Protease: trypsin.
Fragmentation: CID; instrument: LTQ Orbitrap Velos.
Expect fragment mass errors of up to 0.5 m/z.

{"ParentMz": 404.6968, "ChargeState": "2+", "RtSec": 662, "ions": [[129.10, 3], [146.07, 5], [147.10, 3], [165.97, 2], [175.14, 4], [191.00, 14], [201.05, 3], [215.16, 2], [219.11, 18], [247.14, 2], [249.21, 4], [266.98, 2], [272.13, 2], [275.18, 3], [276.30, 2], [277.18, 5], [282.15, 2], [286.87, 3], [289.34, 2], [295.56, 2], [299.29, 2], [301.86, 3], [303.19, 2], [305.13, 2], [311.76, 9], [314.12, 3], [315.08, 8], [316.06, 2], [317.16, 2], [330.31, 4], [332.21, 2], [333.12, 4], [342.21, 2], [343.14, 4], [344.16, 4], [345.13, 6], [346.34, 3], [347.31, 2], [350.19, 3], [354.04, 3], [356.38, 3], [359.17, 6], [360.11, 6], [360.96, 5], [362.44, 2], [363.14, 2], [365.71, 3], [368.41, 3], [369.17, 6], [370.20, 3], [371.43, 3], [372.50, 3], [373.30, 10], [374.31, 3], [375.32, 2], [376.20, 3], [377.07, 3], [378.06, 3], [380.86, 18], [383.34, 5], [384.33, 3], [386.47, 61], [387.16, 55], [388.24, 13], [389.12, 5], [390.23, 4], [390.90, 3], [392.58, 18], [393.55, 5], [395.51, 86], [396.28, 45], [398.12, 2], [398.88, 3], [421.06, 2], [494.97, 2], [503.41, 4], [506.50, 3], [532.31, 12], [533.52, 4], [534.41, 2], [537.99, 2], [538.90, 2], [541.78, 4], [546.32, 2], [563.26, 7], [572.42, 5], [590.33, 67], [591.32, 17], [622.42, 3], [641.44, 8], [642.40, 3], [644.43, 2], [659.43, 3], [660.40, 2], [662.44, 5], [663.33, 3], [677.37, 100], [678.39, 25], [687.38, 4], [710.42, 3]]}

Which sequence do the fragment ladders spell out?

The precursor appears at m/z 404.6968 with charge 2+; its neutral mass is 807.379 Da.

From the C-terminus, the y series, with water plus one proton (19.018) as its origin:
y2 275.18: +256.16 = maybe K/Q + K/Q
y3 388.24: +113.06 = L/I
y5 590.33: +202.09 = possibly A + M, or C + V, or D + S, or T + T (order not shown)
y6 677.37: +87.04 = S
What is left from the last y ion to MH+: 131.02 = M

So far the sequence reads MS{202.09}L{256.16}, with masses in place of the unread parts. L stands for leucine or isoleucine, which have the same mass.

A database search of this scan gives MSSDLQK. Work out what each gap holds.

202.09: SD, 202.059 by calculation
256.16: QK, 256.154 by calculation
Calculated mass 807.380 Da; observed 807.379 Da.

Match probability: 99%
Interpreted peaks: [(191.00, "a2"), (201.05, "b2-H2O"), (219.11, "b2"), (275.18, "y2"), (388.24, "y3"), (389.12, "y3 iso1"), (395.51, "p-H2O²⁺"), (590.33, "y5"), (591.32, "y5 iso1"), (677.37, "y6"), (678.39, "y6 iso1")]